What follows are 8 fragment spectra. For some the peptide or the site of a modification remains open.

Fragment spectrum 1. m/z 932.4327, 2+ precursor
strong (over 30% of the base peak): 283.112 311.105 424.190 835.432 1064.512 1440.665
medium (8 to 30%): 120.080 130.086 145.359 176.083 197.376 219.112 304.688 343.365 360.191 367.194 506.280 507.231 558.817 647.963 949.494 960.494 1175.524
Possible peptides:
1. M[+15.9949]YITFQDNPTGNVGYK [very likely, 90%]
Protein: L-dopachrome isomerase (LOC113494362, A0A7E5VJH3) | Residues the ladder does not order: M1-Y2, T4-Q6, D7-N8, P9-V13, G14-K16
Peak assignments: y8 = 835.432, b3 = 424.190, b2 = 311.105, a2 = 283.112, y13 = 1440.665, y10 = 1064.512, y11-NH3 = 1175.524, b4-H2O = 507.231, y3 = 367.194, b3-CH4SO = 360.191, y1-NH3 = 130.086, imm. F = 120.080

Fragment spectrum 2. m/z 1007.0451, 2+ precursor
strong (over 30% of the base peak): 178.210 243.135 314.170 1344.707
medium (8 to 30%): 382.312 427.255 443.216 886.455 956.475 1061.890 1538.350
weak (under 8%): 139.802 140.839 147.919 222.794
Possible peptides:
1. LEAIELPEVLEMDGLLTK [toss-up, 60%]
Peak assignments: y12 = 1344.707, b3 = 314.170, b2 = 243.135, b4 = 427.255, int. EAIE = 443.216

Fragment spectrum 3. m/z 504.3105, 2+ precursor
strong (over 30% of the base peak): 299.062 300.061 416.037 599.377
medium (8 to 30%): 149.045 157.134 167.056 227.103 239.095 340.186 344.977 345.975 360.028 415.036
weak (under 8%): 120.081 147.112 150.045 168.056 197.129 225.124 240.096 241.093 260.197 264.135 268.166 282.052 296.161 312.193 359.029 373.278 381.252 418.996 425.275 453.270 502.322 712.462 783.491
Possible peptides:
1. [-17.0265]-QLAIPEIIK [near certain, 99%]
Protein: Protein phosphatase 1 regulatory subunit 12B isoform X1 (LOC113508672, A0A7E5X556) | Residues the ladder does not order: Q1-L2
Peak assignments: y5 = 599.377, int. IPE = 340.186, int. IPEI = 453.270, b3 = 296.161, y3 = 373.278, y2 = 260.197, a3 = 268.166, a2 = 197.129, y1 = 147.112, y6 = 712.462, y7 = 783.491, b2 = 225.124, y4 = 502.322

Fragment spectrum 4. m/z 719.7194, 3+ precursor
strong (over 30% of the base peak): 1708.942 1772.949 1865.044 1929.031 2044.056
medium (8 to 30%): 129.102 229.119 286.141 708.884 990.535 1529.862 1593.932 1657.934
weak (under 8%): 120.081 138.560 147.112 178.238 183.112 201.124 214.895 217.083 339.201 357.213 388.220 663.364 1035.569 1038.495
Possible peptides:
1. IDGVDQLNNILVIGM[+15.9949]TNRR [very likely, 90%]
Residues the ladder does not order: N8-R19
Peak assignments: y15 = 1772.949, y15-CH4SO = 1708.942, y17-CH4SO = 1865.044, y18 = 2044.056, y17 = 1929.031, y13 = 1529.862, b2 = 229.119, y14 = 1657.934, y14-CH4SO = 1593.932, b3 = 286.141, y12^2 = 708.884, a2 = 201.124

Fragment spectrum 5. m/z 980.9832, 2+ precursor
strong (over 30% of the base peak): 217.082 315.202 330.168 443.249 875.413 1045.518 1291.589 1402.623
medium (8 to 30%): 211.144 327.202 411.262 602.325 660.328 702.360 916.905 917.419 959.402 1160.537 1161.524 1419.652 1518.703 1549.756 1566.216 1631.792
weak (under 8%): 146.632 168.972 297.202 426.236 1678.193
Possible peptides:
1. SELLVQMDGLGSATDEPAK [near certain, 99%]
Residues the ladder does not order: S1-E2, G9-L10, G11-A13, T14-E16, P17-K19
Peak assignments: b3 = 330.168, y14-NH3 = 1402.623, b2 = 217.082, y13 = 1291.589, b4 = 443.249, y9 = 875.413, y11 = 1045.518, y3 = 315.202, y14 = 1419.652, y12 = 1160.537, y15 = 1518.703, y6 = 660.328, y16 = 1631.792, y4-H2O = 426.236

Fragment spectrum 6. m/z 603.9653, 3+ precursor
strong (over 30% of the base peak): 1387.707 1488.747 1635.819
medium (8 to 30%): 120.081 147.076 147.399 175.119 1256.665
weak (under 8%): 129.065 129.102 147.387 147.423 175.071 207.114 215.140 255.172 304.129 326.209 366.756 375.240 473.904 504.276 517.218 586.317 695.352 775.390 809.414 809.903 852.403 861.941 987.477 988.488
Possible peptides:
1. SSFTMIRPDGDVELSR [near certain, 99%]
Protein: NAD-dependent protein deacylase (LOC113503174, A0A7E5WJD7) | Residues the ladder does not order: I6-R7, P8-D9, G10-V12, L14-S15
Peak assignments: y13 = 1488.747, y14 = 1635.819, y12 = 1387.707, imm. F = 120.081, y11 = 1256.665, a2 = 147.076, y1 = 175.119, y7 = 775.390, y15^2 = 861.941, y9 13C = 988.488, y5-NH3 = 586.317, y9 = 987.477, y4 = 504.276, y14-NH3^2 = 809.903, y14-H2O^2 = 809.414, b2 = 175.071, y3 = 375.240, b3-H2O = 304.129

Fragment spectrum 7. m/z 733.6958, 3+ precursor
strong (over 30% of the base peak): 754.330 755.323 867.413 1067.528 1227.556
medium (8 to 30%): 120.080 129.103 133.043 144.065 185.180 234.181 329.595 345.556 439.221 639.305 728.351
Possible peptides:
1. LTDDTISLIC[+57.0215]SLLDEAYEK [very likely, 90%]
Protein: Serine palmitoyltransferase 1 (LOC113498039, A0A7E5VZE6) | Residues the ladder does not order: L1-I9, S11-L12, E15-A16, Y17-K19
Peak assignments: y7 = 867.413, y9 = 1067.528, y10 = 1227.556, y6 = 754.330, y3 = 439.221, b7-H2O = 728.351, imm. C(cam) = 133.043, y5 = 639.305, y1-H2O = 129.103

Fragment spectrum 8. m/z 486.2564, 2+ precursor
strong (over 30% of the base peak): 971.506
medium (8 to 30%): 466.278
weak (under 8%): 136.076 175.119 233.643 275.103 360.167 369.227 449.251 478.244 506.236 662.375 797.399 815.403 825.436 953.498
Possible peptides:
1. [+42.0106]-SYGRPPPR [very likely, 90%]
Residues the ladder does not order: S1-R4
Peak assignments: precursor = 971.506, y4 = 466.278, b4 = 506.236, y6-NH3 = 662.375, imm. Y = 136.076, y7-NH3 = 825.436, y1 = 175.119, b7 = 797.399, b2-H2O = 275.103, y4-NH3 = 449.251, y4^2 = 233.643, a4 = 478.244, y3 = 369.227

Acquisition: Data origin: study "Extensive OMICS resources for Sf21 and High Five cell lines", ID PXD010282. Species in the dataset: Spodoptera frugiperda and Trichoplusia ni. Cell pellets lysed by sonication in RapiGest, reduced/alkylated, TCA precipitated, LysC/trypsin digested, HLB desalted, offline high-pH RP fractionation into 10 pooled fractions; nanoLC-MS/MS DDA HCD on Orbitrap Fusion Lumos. Digestion: trypsin. Processing: isotope clusters collapsed and converted to charge 1; other peaks left as measured.